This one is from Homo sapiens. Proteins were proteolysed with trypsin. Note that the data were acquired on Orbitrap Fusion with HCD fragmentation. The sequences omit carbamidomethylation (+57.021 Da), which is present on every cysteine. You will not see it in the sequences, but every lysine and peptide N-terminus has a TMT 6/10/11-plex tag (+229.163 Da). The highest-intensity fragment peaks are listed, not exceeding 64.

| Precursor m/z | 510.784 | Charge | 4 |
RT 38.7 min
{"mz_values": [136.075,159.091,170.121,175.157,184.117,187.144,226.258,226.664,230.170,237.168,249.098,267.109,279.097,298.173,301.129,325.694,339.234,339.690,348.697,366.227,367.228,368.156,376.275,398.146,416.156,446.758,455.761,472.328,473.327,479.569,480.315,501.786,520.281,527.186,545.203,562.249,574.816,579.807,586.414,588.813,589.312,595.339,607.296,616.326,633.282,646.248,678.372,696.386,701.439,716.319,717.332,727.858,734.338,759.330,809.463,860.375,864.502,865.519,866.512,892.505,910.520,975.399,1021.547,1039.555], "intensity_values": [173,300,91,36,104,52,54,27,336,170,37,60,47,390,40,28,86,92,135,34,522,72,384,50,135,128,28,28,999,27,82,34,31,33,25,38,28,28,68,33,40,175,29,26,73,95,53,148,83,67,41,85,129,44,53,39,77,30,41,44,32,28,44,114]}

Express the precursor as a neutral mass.
The neutral mass is 2039.107 Da, from (m/z − 1.00728) × 4.

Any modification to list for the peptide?
No modifications to list.

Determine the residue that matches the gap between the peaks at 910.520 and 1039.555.
For a gap of 129.035, the match is glutamate (E), with residue mass 129.043.

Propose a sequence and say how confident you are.
HLDTLTEHYDIPK (very high)

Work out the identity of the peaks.
- y1+, 376.275
- y2+, 473.327
- y2++, 237.168
- y3+, 586.414
- y4+, 701.439
- y5+, 864.502
- y8++, 616.326
- b1+, 367.228
- b1++, 184.117
- b2+, 480.315
- b3+, 595.339
- b3++, 298.173
- b4+, 696.386
- b4++, 348.697
- b5+, 809.463
- b6+, 910.520
- b6++, 455.761
- b7+, 1039.555
- b7++, 520.281
- b8++, 588.813
- b10++, 727.858
- b4-H2O+, 678.372
- b4-H2O++, 339.690
- b6-H2O+, 892.505
- b6-H2O++, 446.758
- b7-H2O+, 1021.547
- b8-H2O++, 579.807
- a1+, 339.234
- EH-H2O internal, 249.098
- EH internal, 267.109
- YD internal, 279.097
- HY internal, 301.129
- TEH internal, 368.156
- HYD internal, 416.156
- Imm-Y, 136.075
- intact tag, 230.170
- b8++ iso1, 589.312

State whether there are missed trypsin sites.
Count: 0.